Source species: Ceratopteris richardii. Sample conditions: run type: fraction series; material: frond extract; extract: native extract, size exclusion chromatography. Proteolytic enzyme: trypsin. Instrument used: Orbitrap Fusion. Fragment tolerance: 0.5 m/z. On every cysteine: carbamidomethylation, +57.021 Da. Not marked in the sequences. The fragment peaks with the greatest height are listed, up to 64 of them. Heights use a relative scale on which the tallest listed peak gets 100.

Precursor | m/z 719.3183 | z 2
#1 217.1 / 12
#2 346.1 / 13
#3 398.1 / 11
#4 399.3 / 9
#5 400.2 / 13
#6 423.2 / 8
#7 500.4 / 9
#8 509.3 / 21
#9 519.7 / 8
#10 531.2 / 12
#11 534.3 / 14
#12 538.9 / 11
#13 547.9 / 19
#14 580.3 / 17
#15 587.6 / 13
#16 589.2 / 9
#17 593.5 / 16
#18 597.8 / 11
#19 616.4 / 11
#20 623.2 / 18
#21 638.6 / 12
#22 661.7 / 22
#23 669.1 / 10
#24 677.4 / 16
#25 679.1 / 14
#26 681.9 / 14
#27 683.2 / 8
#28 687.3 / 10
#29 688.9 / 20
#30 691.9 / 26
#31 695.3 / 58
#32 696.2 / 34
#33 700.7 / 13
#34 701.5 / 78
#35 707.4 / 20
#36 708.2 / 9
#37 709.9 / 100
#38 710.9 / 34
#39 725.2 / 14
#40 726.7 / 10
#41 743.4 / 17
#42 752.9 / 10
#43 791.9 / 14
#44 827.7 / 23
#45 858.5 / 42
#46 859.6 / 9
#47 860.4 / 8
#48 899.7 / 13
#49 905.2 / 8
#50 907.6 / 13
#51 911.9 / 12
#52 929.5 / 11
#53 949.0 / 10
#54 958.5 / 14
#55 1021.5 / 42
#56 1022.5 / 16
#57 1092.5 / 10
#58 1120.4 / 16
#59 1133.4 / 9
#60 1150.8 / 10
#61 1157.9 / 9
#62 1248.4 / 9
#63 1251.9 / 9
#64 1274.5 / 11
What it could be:
1. TDTVYYGEYGNR (prob. 99%)
Modifications: none | Formula: C63H88N16O23 | Calculated mass: 1436.6208 Da | Mass error: +0.9 ppm | Intensity explained: 36% | Bond coverage: 6 of 11 | Measured neutral mass: 1436.622 Da | Order not shown by the fragments: T1-D2, T3-V4, G7-E8, G10-R12
Peak assignments:
| m/z | ion |
|---|---|
| 509.3 | y4 |
| 695.3 | y6 +GE |
| 858.5 | y7 +Y |
| 1021.5 | y8 +Y |
| 217.1 | b2 +TD |
| 580.3 | b5 +TVY |
| 743.4 | b6 +Y |
| 929.5 | b8 +GE |
| 1092.5 | b9 +Y |
| 677.4 | y6-H2O |
| 709.9 | precursor-H2O++ |
| 696.2 | y6 isotope |
| 859.6 | y7 isotope |
| 1022.5 | y8 isotope |